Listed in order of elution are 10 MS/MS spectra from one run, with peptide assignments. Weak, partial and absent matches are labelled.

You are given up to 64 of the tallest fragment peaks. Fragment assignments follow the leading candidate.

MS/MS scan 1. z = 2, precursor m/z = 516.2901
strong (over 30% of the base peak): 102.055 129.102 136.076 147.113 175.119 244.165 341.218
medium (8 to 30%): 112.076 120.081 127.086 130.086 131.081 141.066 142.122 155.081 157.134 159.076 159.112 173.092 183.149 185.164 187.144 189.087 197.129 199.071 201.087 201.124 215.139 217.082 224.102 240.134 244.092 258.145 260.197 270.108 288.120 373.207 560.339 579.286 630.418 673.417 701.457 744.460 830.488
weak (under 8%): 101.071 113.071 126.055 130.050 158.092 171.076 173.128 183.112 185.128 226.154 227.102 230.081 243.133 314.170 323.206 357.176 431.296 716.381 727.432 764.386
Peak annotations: y1 at 147.113, y2 at 260.197, y3 at 431.296, y4 at 560.339, y5 at 673.417, y6 at 744.460, b2 at 159.076, b3 at 288.120, y1-H2O at 129.102, y1-NH3 at 130.086, y6-NH3 at 727.432, b2-H2O at 141.066, b3-H2O at 270.108, a2 at 131.081, EAL internal at 314.170, immonium E at 102.055
Rank 1: ASEALEK(+43.01)IK
Estimated confidence: 90%
Other possibilities: none in contention
Theoretical neutral mass: 1030.5659 Da

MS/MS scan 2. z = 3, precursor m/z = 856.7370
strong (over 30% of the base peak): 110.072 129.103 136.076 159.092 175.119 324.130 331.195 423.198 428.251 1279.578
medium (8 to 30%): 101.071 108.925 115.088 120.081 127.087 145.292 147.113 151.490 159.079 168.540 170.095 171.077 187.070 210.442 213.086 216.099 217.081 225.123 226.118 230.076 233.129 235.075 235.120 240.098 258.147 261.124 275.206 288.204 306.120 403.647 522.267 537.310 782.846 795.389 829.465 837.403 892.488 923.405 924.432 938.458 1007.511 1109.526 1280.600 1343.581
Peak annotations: y1 at 175.119, y4 at 537.310, y6 at 795.389, y7 at 924.432, y9 at 1109.526, y11 at 1343.581, b2 at 187.070, b3 at 324.130, b4 at 423.198, b5 at 522.267, b8 at 837.403, b9 at 938.458, b3-H2O at 306.120, a2 at 159.079, TD internal at 217.081, SM(+15.99) internal at 235.075, immonium Q at 101.071, immonium H at 110.072, immonium Y at 136.076, immonium W at 159.092
Rank 1: DAHVVVTDTWVSM(+15.99)GQEEEYAKR picked at isotope +2
Estimated confidence: 99%
Other possibilities: none in contention
Theoretical neutral mass: 2565.1806 Da

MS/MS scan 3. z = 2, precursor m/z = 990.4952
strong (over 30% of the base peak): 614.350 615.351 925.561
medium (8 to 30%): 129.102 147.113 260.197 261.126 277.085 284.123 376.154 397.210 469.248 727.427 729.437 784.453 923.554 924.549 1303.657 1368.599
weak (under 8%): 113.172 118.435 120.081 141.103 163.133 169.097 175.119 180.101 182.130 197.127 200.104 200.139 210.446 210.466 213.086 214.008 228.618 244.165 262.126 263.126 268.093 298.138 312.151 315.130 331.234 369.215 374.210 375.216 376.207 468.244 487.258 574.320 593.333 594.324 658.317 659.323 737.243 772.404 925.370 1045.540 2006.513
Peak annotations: y1 at 147.113, y2 at 260.197, y5 at 574.320, y7 at 784.453, y11 at 1303.657, b2 at 277.085, b3 at 376.154, y1-H2O at 129.102, b2-CH4SO at 213.086, b6-H2O at 658.317, immonium F at 120.081, b6-H2O 13C at 659.323
Rank 1: M(+15.99)EVATKEEFNPIAQDIK picked at isotope +1
Estimated confidence: 90%
Other possibilities: none in contention
Theoretical neutral mass: 1977.9717 Da

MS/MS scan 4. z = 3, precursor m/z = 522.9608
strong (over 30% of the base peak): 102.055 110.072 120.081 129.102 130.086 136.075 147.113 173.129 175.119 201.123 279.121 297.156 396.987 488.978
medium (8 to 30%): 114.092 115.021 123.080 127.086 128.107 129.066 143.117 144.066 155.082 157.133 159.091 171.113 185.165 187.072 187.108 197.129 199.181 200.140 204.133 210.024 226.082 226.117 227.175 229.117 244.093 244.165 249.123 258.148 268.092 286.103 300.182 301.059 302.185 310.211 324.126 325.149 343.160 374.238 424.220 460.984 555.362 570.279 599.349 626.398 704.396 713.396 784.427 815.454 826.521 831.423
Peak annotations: y1 at 147.113, y2 at 204.133, y4 at 374.238, y7 at 599.349, y7++ at 300.182, y9 at 713.396, y10 at 784.427, b2 at 244.093, b3 at 343.160, y1-H2O at 129.102, y1-NH3 at 130.086, y2-NH3 at 187.108, b2-H2O at 226.082, b3-H2O at 325.149, b4-H2O at 424.220, a1 at 102.055, PGA internal at 226.117, PGAA internal at 297.156
Rank 1: ENVVAVGLAGGPGAAVGK picked at isotope +1
Estimated confidence: 90%
Other possibilities: none in contention
Theoretical neutral mass: 1564.8573 Da

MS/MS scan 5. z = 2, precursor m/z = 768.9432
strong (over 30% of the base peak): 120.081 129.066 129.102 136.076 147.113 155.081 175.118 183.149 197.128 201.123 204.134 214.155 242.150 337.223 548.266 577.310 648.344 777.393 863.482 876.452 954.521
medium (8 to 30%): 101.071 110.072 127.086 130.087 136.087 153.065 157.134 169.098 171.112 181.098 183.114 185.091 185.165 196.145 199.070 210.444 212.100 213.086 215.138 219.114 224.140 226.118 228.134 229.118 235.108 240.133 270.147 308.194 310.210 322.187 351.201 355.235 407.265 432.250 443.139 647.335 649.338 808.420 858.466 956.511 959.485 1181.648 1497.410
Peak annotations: y1 at 147.113, y6 at 548.266, y7 at 647.335, y10 at 954.521, y13 at 1181.648, b2 at 242.150, b3 at 355.235, y1-H2O at 129.102, y1-NH3 at 130.087, b2-H2O at 224.140, b3-H2O at 337.223, a1 at 101.071, a2 at 214.155, GAP internal at 226.118, VGA internal at 228.134, PPI internal at 308.194, PIV internal at 310.210, PPIV internal at 407.265, y7 13C at 648.344
Rank 1: QIIVGAPPIVGSAADK picked at isotope +1
Estimated confidence: 90%
Other possibilities: none in contention
Theoretical neutral mass: 1534.8719 Da

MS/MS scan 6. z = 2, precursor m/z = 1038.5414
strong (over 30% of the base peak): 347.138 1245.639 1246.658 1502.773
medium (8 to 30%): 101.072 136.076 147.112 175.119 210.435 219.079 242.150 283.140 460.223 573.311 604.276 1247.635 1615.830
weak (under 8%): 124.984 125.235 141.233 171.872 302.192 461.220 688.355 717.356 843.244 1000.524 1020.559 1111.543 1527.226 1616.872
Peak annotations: y1 at 175.119, y11 at 1245.639, y14 at 1502.773, b2 at 219.079, b3 at 347.138, b4 at 460.223, b5 at 573.311, b7 at 717.356, b3-CH4SO at 283.140, QI internal at 242.150, immonium Q at 101.072
Rank 1: M(+15.99)AQIISGIPETTSLQTVNR picked at isotope +1
Estimated confidence: 90%
Other possibilities: none in contention
Theoretical neutral mass: 2074.0729 Da

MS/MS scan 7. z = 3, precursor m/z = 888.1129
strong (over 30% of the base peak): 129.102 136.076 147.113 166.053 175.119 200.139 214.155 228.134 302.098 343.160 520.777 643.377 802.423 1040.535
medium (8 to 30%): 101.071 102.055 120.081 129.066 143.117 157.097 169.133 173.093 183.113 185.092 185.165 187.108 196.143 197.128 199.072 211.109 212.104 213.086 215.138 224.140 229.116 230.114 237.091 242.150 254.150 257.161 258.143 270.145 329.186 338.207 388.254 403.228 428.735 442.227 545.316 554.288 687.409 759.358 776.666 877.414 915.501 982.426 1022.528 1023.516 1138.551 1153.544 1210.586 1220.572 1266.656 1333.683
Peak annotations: y1 at 175.119, y4 at 545.316, y7++ at 428.735, y9++ at 520.777, y20++ at 1153.544, b2 at 242.150, y9-NH3 at 1023.516, y10-NH3 at 1138.551, b2-H2O at 224.140, b3-NH3 at 338.207, a1 at 101.071, a2 at 214.155, immonium E at 102.055, immonium Y at 136.076
Rank 1: QLLSEYQSVTDQIDPSPVDDVRR picked at isotope +2
Estimated confidence: 90%
Other possibilities: none in contention
Theoretical neutral mass: 2659.3089 Da

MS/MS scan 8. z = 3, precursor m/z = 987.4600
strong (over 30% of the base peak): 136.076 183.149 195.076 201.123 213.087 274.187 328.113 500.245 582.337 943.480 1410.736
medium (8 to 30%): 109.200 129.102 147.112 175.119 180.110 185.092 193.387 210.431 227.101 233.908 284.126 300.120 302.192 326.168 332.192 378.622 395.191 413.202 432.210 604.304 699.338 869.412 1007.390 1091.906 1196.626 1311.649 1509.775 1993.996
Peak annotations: y1 at 147.112, y3 at 332.192, y5 at 582.337, y11 at 1196.626, y12 at 1311.649, y13 at 1410.736, y14 at 1509.775, y1-H2O at 129.102, b2-H2O at 213.087, b3-H2O at 328.113, PEV internal at 326.168, immonium Y at 136.076
Rank 1: ETDIGAYNEDDPEVVDSEDGLIHIGQK picked at isotope +2
Estimated confidence: 85%
Other possibilities: something unlisted (confidence 15%)
Theoretical neutral mass: 2957.3414 Da

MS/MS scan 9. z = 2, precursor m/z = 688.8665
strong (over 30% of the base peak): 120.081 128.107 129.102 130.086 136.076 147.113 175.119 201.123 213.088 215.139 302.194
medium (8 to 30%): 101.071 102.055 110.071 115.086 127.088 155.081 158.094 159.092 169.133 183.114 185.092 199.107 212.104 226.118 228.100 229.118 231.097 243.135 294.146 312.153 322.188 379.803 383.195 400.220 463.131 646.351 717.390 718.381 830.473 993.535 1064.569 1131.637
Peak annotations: y1 at 175.119, y6 at 717.390, y7 at 830.473, y8 at 993.535, y9 at 1064.569, b2 at 213.088, b3 at 312.153, b4 at 383.195, y1-NH3 at 158.094, b3-H2O at 294.146, a2 at 185.092, immonium Q at 101.071, immonium E at 102.055, immonium Y at 136.076
Rank 1: DPVAYLLATEQR picked at isotope +1
Estimated confidence: 98%
Other possibilities: none in contention
Theoretical neutral mass: 1374.7143 Da

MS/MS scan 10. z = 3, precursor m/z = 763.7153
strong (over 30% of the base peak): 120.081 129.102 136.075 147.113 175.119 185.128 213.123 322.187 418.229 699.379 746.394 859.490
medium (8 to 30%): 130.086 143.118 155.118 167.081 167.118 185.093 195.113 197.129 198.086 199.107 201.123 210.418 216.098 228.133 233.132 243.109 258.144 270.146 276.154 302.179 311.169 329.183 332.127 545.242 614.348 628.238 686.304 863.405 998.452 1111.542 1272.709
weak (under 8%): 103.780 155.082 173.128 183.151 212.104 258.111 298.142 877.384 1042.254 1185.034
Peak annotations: y1 at 147.113, y2 at 276.154, y4 at 418.229, y7 at 746.394, y8 at 859.490, y12 at 1272.709, b2 at 213.123, b3 at 270.146, b7 at 686.304, y1-H2O at 129.102, y1-NH3 at 130.086, y2-H2O at 258.144, y3-H2O at 329.183, y6-H2O at 614.348, b2-H2O at 195.113, a2 at 185.128, PS-H2O internal at 167.081, TV-CO internal at 173.128, PS internal at 185.093, SQ-H2O internal at 198.086, TV internal at 201.123, NP internal at 212.104, SQ internal at 216.098, LN internal at 228.133, QN internal at 243.109, PSM(+15.99) internal at 332.127
Rank 1: (+42.01)-AVGSSQNPSM(+15.99)VNTVLNTIAAEK
Estimated confidence: 40%
Other possibilities: something unlisted (confidence 60%)

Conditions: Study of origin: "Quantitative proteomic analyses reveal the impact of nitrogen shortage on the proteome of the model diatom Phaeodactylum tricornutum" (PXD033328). Organism of origin: Phaeodactylum tricornutum. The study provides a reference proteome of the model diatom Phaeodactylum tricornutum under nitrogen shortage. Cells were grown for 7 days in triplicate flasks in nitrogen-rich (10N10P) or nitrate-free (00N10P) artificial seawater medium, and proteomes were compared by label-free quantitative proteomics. Conditions of this sample: strain: Pt1 CCMP2561; material: cells; time: 7 days. The digestion used trypsin. Recorded with HCD fragmentation (instrument: Q Exactive HF).